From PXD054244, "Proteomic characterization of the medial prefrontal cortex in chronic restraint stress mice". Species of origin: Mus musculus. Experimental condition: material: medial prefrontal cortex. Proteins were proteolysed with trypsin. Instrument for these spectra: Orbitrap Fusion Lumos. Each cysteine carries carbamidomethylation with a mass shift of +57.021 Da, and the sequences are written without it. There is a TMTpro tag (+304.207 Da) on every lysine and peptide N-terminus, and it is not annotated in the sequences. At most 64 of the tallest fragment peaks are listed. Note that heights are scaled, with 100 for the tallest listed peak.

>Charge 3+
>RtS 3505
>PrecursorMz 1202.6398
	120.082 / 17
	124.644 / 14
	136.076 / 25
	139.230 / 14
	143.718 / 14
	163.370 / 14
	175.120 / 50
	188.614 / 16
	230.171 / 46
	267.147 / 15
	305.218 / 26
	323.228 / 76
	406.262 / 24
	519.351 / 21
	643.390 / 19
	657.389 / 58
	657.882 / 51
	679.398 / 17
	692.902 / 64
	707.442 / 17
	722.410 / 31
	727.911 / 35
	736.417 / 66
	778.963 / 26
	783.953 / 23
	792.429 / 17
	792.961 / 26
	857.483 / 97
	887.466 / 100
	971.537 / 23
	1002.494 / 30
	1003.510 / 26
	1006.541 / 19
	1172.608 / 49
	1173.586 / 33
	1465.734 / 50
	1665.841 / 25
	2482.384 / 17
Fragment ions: 175.120 [y1+ +R]; 887.466 [y7+]; 1002.494 [y8+ +D]; 1172.608 [y10+ +GI]; 406.262 [b1+ +T]; 519.351 [b2+ +L]; 657.389 [b7++]; 792.961 [b10++ +ASI]; 857.483 [b11++ +E]; 971.537 [b13++ +ID]; 727.911 [b9-NH3++]; 1006.541 [b14-NH3++]; 120.082 [F immonium]; 136.076 [Y immonium]; 305.218 [intact tag]
Best match: TLSSSTKASIEIDSLYEGIDFYTSITR (strong, 90%)
Modifications: only the fixed ones; Theoretical neutral mass: 3604.9009 Da; Error: -0.9 ppm; Cleavages seen: 10 of 26; Taxon: Mus musculus; Precursor neutral mass: 3604.898 Da; Order not shown by the fragments: S3-K7, A8-I10, I12-D13, S14-E17, G18-I19, F21-T26